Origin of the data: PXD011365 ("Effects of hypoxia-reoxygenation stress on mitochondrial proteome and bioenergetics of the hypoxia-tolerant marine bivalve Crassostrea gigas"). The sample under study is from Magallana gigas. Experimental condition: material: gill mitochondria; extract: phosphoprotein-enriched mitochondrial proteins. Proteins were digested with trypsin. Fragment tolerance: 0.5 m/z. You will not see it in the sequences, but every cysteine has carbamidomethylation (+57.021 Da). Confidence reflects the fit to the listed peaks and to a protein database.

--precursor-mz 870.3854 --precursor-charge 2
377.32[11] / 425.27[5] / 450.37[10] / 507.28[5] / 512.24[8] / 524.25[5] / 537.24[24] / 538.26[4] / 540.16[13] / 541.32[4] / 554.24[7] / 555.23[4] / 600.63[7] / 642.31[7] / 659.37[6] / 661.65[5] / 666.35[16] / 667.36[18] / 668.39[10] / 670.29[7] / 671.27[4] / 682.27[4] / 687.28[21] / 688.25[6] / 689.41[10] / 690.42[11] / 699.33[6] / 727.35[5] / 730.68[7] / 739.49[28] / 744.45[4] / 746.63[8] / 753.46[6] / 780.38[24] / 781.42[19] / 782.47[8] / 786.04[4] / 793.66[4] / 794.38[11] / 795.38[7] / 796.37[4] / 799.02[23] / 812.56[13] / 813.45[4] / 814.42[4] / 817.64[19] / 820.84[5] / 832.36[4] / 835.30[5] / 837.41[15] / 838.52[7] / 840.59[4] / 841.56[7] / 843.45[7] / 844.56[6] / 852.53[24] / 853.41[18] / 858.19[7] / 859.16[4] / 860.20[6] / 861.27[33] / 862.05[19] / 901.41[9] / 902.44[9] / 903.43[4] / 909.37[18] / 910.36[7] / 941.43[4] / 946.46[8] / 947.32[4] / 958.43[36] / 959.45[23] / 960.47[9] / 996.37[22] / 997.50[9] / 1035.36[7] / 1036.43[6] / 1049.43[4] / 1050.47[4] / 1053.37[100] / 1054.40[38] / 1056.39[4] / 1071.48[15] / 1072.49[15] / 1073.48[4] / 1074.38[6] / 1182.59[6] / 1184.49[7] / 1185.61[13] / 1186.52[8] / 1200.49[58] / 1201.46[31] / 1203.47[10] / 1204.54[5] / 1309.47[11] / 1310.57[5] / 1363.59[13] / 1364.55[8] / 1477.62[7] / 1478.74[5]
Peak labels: a4 = 512.24, y4 = 537.24, y4 M+1 = 538.26, b4 = 540.16, b4 M+1 = 541.32, a5 = 659.37, y5 = 666.35, b5-NH3 = 670.29, b5-NH3 M+1 = 671.27, y11++ = 682.27, b5 = 687.28, b5 M+1 = 688.25, b6-NH3 = 727.35, y12++ = 739.49, y6 = 794.38, y13++ = 820.84, p-H2O++ = 861.27, y7 = 909.37, y7 M+1 = 910.36, b8 = 946.46, b8 M+1 = 947.32, y8 = 996.37, y8 M+1 = 997.50, y9-H2O = 1035.36, y9 = 1053.37, y9 M+1 = 1054.40, b9-H2O = 1056.39, b9 = 1074.38, y10 = 1200.49, y10 M+1 = 1201.46, b10 = 1203.47, b10 M+1 = 1204.54, y11 = 1363.59, y11 M+1 = 1364.55, y12 = 1477.62, y12 M+1 = 1478.74
Ranking: {"VYNYFGSDQESFQR": "99%"}
Elemental formula: C78H106N20O26
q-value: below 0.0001
Protein: VWFA domain-containing protein (A0A8W8N857)
Organism: Magallana gigas
Precursor neutral mass: 1738.756 Da